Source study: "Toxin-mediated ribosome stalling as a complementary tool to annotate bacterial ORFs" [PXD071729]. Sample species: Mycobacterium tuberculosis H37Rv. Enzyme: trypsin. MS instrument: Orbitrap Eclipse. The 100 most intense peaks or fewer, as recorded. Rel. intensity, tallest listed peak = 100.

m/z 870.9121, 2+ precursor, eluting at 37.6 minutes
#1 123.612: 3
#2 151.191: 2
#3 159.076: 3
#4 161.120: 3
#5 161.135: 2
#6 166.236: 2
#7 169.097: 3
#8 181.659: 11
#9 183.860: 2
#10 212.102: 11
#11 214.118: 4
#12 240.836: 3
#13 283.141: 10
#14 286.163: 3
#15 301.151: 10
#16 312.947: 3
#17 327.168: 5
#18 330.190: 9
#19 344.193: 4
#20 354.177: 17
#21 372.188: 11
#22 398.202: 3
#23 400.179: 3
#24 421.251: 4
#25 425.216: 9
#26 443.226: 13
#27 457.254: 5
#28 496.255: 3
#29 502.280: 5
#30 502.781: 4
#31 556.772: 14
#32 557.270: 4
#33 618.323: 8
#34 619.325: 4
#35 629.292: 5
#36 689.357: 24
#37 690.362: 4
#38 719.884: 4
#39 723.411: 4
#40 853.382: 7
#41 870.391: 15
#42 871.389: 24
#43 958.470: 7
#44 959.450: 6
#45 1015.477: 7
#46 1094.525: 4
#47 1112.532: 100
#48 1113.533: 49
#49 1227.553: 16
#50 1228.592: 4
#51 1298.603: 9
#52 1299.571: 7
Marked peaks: y6 (618.323); y7 +A (689.357); y10 +PGD (958.470); y11 +G (1015.477); y12 +P (1112.532); y12^2+ (556.772); y13 +D (1227.553); y14 +A (1298.603); b2 +AS (159.076); b4 +AA (301.151); b5 +A (372.188); b6 +A (443.226); b8 +AD (629.292); y12-H2O (1094.525); b3-H2O (212.102); b4-H2O (283.141); b5-H2O (354.177); b6-H2O (425.216); b7-H2O (496.255); a5 (344.193); AP internal (169.097); AAA internal (214.118); y12^2+ 13C (557.270); y6 13C (619.325); y7 13C (690.362); y12 13C (1113.533)
Top candidate: ASAAAAADPGPGDAPTSASR
Estimated confidence: 0.99
Chemical formula: C70H113N23O29 | Calculated mass: 1739.8075 Da | Mass error: +1.3 ppm | Matched intensity: 71% | Cleavages seen: 10 of 19 | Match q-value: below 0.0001 | Observed mass: 1739.810 Da | Order not shown by the fragments: A1-S2, P11-D13, P15-R20